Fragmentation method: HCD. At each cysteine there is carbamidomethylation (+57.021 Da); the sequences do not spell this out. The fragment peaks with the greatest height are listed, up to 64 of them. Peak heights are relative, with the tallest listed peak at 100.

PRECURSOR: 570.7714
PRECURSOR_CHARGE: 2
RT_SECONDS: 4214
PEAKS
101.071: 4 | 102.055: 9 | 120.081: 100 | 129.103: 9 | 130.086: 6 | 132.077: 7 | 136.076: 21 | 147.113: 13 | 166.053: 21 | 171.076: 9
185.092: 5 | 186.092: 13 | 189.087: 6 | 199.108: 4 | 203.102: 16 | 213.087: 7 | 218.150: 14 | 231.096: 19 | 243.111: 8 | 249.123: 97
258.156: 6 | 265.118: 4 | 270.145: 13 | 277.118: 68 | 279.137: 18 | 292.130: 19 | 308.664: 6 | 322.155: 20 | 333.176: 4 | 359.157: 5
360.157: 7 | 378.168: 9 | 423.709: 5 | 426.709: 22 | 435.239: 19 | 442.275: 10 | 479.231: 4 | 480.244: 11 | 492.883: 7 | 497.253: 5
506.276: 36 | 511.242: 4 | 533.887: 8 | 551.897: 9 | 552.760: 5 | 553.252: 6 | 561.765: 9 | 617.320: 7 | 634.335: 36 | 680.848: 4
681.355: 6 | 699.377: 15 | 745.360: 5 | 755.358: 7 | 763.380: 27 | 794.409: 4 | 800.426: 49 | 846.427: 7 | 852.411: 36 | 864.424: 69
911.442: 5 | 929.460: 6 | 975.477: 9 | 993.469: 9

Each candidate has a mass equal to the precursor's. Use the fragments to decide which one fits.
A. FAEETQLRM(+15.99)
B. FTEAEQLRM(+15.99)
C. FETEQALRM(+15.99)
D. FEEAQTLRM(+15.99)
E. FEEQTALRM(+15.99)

The answer is C. Looking at matched b and y ions, we get 5 for A, 8 for B, 10 for C, 7 for D and 8 for E.

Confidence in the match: near certain
Annotated peaks: 120.081 [immonium F] | 249.123 [a2] | 864.424 [y7] | 277.118 [b2] | 800.426 [y7-CH4SO] | 506.276 [y4] | 634.335 [y5] | 763.380 [y6] | 166.053 [y1] | 322.155 [y2] | 435.239 [y3] | 231.096 [int(ET)] | 203.102 [int(ET-CO)] | 699.377 [y6-CH4SO] | 442.275 [y4-CH4SO] | 993.469 [y8] | 561.765 [p-H2O^2] | 378.168 [b3] | 102.055 [immonium E] | 213.087 [int(ET-H2O)] | 360.157 [b3-H2O] | 258.156 [y2-CH4SO] | 423.709 [y7-H2O^2] | 359.157 [int(TEQ)] | 745.360 [y6-H2O] | 101.071 [immonium Q]